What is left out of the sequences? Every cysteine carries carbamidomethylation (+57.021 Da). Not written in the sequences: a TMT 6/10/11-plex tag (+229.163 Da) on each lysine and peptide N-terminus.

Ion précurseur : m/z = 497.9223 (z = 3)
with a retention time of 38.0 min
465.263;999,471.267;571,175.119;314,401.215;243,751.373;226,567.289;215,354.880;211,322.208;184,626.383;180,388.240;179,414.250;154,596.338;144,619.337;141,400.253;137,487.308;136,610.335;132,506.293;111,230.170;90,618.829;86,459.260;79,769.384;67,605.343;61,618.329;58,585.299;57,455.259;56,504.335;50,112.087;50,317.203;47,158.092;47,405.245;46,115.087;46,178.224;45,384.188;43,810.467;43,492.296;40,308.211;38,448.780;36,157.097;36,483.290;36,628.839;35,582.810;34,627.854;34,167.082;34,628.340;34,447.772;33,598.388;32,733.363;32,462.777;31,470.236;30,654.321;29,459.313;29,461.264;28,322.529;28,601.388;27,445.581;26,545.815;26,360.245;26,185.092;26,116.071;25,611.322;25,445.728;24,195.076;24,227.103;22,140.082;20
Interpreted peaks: 175.12 y1+ | 401.22 y3+ | 317.20 b1+ | 388.24 b2+ | 487.31 b3+ | 322.21 b4++ | 414.25 b6++ | 462.78 b7++ | 158.09 y1-NH3+ | 384.19 y3-NH3+ | 470.24 y4-H3PO4+ | 567.29 y5-H3PO4+ | 654.32 y6-H3PO4+ | 751.37 y7-H3PO4+ | 626.38 b4-NH3+ | 810.47 b6-NH3+ | 405.25 b6-H2O++ | 545.82 b9-H3PO4++ | 610.34 b10-H3PO4++ | 360.25 a2+ | 459.31 a3+ | 465.26 precursor-H3PO4+++ | 157.10 internal PS-CO | 167.08 internal PS-H2O | 185.09 internal PS | 227.10 internal PE | 112.09 imm R-NH3 | 230.17 whole tag
Peptide call: SAVRPSPS[Phospho]PER
Chance of being right: 80%
Close rivals: SAVRPS[Phospho]PSPER (confidence 20%)
Protein match: Serine/arginine repetitive matrix protein 2 (Srrm2, Q8BTI8)
Protein positions: 344-354
Species: Mus musculus

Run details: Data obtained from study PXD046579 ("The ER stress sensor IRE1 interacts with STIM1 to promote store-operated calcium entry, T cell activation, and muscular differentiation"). The analysed material came from Mus musculus. Sample conditions: strain: mouse embryonic fibroblasts; material: cells; medium: 25 mM glucose medium; extract: Fe-NTA phosphopeptide enrichment; mixed genotypes: IRE1 knockout and IRE1 knockout with IRE1-HA re-expression. Proteins were subjected to digestion with trypsin. Fragmentation by HCD; spectra measured on Orbitrap Fusion Lumos.